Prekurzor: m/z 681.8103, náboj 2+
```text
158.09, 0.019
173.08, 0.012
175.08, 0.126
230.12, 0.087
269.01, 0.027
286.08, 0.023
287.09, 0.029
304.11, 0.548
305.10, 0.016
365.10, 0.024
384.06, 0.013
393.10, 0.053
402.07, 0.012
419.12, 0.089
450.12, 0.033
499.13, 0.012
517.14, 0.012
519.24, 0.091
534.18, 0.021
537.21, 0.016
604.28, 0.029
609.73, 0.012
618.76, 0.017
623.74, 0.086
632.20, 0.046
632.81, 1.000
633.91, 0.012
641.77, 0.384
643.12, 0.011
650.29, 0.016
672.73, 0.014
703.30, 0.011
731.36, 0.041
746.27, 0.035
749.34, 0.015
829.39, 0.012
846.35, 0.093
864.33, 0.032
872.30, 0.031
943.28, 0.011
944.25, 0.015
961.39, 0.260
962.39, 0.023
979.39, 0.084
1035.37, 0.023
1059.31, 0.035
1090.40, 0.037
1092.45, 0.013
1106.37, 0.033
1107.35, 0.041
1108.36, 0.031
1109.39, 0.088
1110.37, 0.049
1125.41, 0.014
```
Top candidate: (+229.16)-YGS(+79.97)IVDDER - 99%
Calculated mass: 1361.6067 Da; Precursor mass error: -0.5 ppm; Cleavages seen: 7 of 8; Protein match: Ras GTPase-activating-like protein IQGAP2 (IQGAP2, Q13576); Protein positions: 14-22; Organism: Homo sapiens; Measured neutral mass: 1361.606 Da
Annotation:
```text
158.09, 0.019 [?]
173.08, 0.012 [?]
175.08, 0.126 [y1]
230.12, 0.087 [?]
269.01, 0.027 [?]
286.08, 0.023 [y2-H2O]
287.09, 0.029 [y2-NH3]
304.11, 0.548 [y2]
305.10, 0.016 [?]
365.10, 0.024 [a1]
384.06, 0.013 [?]
393.10, 0.053 [b1]
402.07, 0.012 [?]
419.12, 0.089 [y3]
450.12, 0.033 [b2]
499.13, 0.012 [?]
517.14, 0.012 [?]
519.24, 0.091 [b3-H3PO4]
534.18, 0.021 [y4]
537.21, 0.016 [?]
604.28, 0.029 [?]
609.73, 0.012 [?]
618.76, 0.017 [?]
623.74, 0.086 [?]
632.20, 0.046 [b4-H3PO4]
632.81, 1.000 [precursor-H3PO4^2+]
633.91, 0.012 [?]
641.77, 0.384 [?]
643.12, 0.011 [?]
650.29, 0.016 [?]
672.73, 0.014 [?]
703.30, 0.011 [?]
731.36, 0.041 [b5-H3PO4]
746.27, 0.035 [y6]
749.34, 0.015 [?]
829.39, 0.012 [?]
846.35, 0.093 [b6-H3PO4]
864.33, 0.032 [?]
872.30, 0.031 [y8-H3PO4]
943.28, 0.011 [?]
944.25, 0.015 [?]
961.39, 0.260 [b7-H3PO4]
962.39, 0.023 [b7-H3PO4 13C]
979.39, 0.084 [?]
1035.37, 0.023 [?]
1059.31, 0.035 [b7]
1090.40, 0.037 [b8-H3PO4]
1092.45, 0.013 [?]
1106.37, 0.033 [?]
1107.35, 0.041 [?]
1108.36, 0.031 [?]
1109.39, 0.088 [?]
1110.37, 0.049 [?]
1125.41, 0.014 [?]
```

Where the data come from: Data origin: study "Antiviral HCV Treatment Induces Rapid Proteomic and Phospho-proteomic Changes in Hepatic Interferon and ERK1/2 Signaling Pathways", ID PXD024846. Organism(s): Homo sapiens. Run on Orbitrap Fusion. Fragments were measured at unit resolution, so match them within 0.5 m/z.